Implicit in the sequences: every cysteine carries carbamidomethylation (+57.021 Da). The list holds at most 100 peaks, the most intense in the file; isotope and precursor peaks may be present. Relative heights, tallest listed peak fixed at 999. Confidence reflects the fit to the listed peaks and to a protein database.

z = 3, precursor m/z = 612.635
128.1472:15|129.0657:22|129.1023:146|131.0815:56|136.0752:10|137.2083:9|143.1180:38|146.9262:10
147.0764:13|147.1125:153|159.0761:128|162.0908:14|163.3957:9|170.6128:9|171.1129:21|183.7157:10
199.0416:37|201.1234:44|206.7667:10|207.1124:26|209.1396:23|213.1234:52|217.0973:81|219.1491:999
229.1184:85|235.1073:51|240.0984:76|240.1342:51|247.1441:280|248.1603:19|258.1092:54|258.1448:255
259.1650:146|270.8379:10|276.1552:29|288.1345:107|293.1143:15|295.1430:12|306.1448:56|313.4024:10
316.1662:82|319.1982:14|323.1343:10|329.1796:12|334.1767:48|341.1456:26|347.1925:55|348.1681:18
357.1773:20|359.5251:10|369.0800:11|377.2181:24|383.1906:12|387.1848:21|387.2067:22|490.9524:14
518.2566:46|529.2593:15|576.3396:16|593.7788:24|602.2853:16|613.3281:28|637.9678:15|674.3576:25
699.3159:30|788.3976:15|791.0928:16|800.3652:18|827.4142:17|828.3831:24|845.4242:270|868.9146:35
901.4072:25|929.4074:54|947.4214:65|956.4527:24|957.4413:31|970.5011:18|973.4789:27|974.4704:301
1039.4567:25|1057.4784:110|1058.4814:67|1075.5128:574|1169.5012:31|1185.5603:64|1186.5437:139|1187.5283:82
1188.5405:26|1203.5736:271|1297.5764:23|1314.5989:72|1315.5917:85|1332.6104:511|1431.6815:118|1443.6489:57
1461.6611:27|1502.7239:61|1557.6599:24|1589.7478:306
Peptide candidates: {"VFSAVEQTEGNRGNAEK": 0.99}
Modified residues: none
Chemical formula: C76H122N24O29
Monoisotopic mass: 1834.8810 Da
Share of listed intensity explained: 80%
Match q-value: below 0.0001
Protein's organism: Schistosoma mansoni
Annotated peaks: 147.1125: y(1), 276.1552: y(2), 347.1925: y(3), 518.2566: y(5), 674.3576: y(6), 788.3976: y(7), 845.4242: y(8), 974.4704: y(9), 1075.5128: y(10), 1203.5736: y(11), 602.2853: y(11)(2+), 1332.6104: y(12), 1431.6815: y(13), 1502.7239: y(14), 1589.7478: y(15), 868.9146: y(16)(2+), 247.1441: b(2), 334.1767: b(3), 129.1023: y(1)-H2O, 258.1448: y(2)-H2O, 329.1796: y(3)-H2O, 827.4142: y(8)-H2O, 956.4527: y(9)-H2O, 957.4413: y(9)-NH3, 529.2593: y(10)-H2O(2+), 1185.5603: y(11)-H2O, 1186.5437: y(11)-NH3, 593.7788: y(11)-NH3(2+), 1314.5989: y(12)-H2O, 1315.5917: y(12)-NH3, 316.1662: b(3)-H2O, 387.2067: b(4)-H2O, 219.1491: a(2), 131.0815: internal SA-CO, 143.1180: internal AV-CO, 159.0761: internal SA, 171.1129: internal AV, 201.1234: internal VE-CO, 207.1124: internal FS-CO, 217.0973: internal FS-H2O, 229.1184: internal VE, 235.1073: internal FS, 240.0984: internal EQ-H2O, 258.1092: internal EQ, 288.1345: internal FSA-H2O, 306.1448: internal FSA, 357.1773: internal VEQ, 387.1848: internal SAVE

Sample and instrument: The sample analysed here came from Schistosoma mansoni. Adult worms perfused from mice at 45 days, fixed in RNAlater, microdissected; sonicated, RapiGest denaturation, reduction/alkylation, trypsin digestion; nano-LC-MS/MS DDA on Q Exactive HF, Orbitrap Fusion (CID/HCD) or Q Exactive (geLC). Experimental condition: material: esophageal fragment; time: adult, 45 days after mouse infection. The digestion used trypsin.